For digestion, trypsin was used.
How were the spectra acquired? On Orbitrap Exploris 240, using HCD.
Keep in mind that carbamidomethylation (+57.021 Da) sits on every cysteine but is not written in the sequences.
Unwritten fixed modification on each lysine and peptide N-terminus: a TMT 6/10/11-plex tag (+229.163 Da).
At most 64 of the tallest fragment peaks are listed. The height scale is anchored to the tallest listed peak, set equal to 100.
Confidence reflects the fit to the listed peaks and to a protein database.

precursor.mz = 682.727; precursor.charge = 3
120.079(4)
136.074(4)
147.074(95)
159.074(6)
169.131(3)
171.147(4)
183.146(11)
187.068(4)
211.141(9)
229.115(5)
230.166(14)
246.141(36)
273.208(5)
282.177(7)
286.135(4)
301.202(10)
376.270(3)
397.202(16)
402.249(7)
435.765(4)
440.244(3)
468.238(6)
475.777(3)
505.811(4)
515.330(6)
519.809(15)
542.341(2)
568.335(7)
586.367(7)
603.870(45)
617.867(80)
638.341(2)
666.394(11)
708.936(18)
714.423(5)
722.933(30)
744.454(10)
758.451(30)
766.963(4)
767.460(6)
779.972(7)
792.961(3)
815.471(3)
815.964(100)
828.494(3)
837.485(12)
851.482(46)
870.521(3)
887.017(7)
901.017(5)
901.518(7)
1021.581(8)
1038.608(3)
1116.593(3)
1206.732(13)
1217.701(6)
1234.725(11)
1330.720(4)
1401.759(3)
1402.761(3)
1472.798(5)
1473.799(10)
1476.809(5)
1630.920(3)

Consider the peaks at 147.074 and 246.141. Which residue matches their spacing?
The gap equals 99.067 and corresponds to valine (V), which has a residue mass of 99.068.

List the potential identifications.
ATLAQRPAPVPLAN(deam)AVVQ
Estimated probability: 99%

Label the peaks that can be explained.
147.074 -> y1 +Q, 246.141 -> y2 +V, 301.202 -> b1 +A, 402.249 -> b2 +T, 515.330 -> b3 +L, 586.367 -> b4 +A, 714.423 -> b5 +Q, 870.521 -> b6 +R, 435.765 -> b6++, 1038.608 -> b8 +PA, 519.809 -> b8++, 568.335 -> b9++ +P, 1234.725 -> b10 +V, 617.867 -> b10++, 666.394 -> b11++ +P, 722.933 -> b12++ +L, 758.451 -> b13++ +A, 1630.920 -> b14 +N(deam), 815.964 -> b14++, 851.482 -> b15++ +A, 901.017 -> b16++ +V, 229.115 -> y2-NH3, 475.777 -> b7-NH3++, 1021.581 -> b8-NH3, 1217.701 -> b10-NH3, 273.208 -> a1, 1206.732 -> a10, 159.074 -> internal-AN(deam)-CO, 183.146 -> internal-PL-CO, 187.068 -> internal-AN(deam), 211.141 -> internal-PL, 282.177 -> internal-PLA, 286.135 -> internal-N(deam)AV, 397.202 -> internal-PLAN(deam), 468.238 -> internal-PLAN(deam)A, 230.166 -> whole tag, 901.518 -> b16++ 13C

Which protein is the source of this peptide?
MYG1 exonuclease (Myg1, Q9JK81), residues 363 to 380.

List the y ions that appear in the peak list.
y1 and y2.

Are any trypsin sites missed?
Zero missed sites.

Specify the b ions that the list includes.
b1, b2, b3, b4, b5, b6, b8, b9, b10, b11, b12, b13, b14, b15 and b16.